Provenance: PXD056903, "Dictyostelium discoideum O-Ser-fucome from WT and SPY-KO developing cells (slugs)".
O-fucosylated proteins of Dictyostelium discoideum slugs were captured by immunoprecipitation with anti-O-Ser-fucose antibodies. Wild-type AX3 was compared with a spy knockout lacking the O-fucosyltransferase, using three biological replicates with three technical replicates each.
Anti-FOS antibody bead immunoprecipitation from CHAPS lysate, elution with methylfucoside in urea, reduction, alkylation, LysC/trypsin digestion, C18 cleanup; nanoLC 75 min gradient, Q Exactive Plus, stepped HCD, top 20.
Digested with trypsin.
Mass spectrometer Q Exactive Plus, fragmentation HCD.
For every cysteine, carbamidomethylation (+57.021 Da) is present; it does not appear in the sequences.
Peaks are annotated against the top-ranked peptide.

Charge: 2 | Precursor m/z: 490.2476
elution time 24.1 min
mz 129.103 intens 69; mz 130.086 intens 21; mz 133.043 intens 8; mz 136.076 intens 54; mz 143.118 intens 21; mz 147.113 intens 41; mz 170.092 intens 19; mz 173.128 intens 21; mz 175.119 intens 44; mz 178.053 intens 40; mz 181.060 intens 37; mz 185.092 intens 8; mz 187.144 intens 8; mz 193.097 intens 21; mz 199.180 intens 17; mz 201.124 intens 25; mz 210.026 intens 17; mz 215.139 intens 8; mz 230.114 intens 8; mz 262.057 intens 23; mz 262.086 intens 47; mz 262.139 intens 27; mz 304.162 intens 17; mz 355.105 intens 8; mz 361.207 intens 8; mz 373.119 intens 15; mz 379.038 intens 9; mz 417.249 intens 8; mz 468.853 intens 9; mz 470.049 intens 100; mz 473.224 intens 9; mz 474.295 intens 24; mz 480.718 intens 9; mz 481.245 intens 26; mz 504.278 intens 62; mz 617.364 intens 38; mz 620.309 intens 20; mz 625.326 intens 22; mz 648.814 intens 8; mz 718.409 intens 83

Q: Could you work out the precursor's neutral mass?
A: 978.481 Da, from (m/z − 1.00728) × 2.

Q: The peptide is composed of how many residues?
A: It contains 8 residues.

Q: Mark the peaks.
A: y6 = 718.409; y4 = 504.278; b2 = 262.086; y1 = 175.119; y5 = 617.364; precursor-H2O 2+ = 481.245; y2 = 304.162; y3 = 417.249

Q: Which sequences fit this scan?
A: NM(+15.99)TISIER
ID confidence: 0.99

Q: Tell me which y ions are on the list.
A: y1, y2, y3, y4, y5 and y6.

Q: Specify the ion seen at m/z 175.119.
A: What appears at m/z 175.119 is y1, namely the last residue (R), charge 1+.

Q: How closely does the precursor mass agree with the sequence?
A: The calculated m/z is 490.2475, so the error is +0.2 ppm.